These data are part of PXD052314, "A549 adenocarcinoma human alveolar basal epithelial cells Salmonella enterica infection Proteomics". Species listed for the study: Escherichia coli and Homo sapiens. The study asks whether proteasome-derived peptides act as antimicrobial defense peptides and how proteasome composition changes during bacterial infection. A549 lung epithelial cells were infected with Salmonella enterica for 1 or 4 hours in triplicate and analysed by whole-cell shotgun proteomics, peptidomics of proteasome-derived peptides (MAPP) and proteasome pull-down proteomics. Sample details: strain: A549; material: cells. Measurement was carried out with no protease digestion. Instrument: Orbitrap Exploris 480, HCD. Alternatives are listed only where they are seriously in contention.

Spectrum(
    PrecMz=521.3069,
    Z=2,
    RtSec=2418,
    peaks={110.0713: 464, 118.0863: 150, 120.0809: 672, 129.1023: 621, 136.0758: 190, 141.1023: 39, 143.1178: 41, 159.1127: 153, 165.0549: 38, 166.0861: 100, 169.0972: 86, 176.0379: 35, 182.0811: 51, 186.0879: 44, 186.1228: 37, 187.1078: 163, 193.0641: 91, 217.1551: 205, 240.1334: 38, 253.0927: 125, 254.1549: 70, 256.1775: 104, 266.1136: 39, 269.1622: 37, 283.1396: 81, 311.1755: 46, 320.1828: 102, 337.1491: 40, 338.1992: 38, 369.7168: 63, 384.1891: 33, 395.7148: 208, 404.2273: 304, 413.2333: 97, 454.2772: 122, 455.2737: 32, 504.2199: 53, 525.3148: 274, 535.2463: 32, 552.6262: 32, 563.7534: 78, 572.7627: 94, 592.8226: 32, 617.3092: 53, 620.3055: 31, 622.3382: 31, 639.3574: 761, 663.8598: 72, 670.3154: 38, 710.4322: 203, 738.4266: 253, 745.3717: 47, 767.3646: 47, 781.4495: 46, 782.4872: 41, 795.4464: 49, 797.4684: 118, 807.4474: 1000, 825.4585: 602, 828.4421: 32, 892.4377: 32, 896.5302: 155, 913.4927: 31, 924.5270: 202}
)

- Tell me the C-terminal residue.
  V (valine).

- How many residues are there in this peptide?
  10 residues long.

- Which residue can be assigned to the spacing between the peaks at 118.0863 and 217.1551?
  Gap 99.0688: valine (V), residue mass 99.0684.

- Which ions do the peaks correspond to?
  118.0863 [y1+]; 217.1551 [y2+]; 256.1775 [b2+]; 454.2772 [b4+]; 525.3148 [b5+]; 639.3574 [b6+]; 320.1828 [b6++]; 738.4266 [b7+]; 369.7168 [b7++]; 825.4585 [b8+]; 413.2333 [b8++]; 924.5270 [b9+]; 254.1549 [b5-H2O++]; 311.1755 [b6-H2O++]; 807.4474 [b8-H2O+]; 404.2273 [b8-H2O++]; 710.4322 [a7+]; 797.4684 [a8+]; 896.5302 [a9+]; 159.1127 [int VS-CO]; 169.0972 [int VS-H2O]; 186.0879 [int AN]; 187.1078 [int VS]; 384.1891 [int PTAN]

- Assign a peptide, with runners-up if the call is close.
  RVPTANVSVV
Est. probability: 0.99

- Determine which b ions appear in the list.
  b2, b4, b5, b6, b7, b8 and b9.

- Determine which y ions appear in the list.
  y1 and y2.

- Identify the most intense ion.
  m/z 807.4474 is b8-H2O+: the first 8 residues (RVPTANVS), charge 1+ after loss of water.

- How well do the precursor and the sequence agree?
  The calculated m/z is 521.3062, so the error is +1.3 ppm.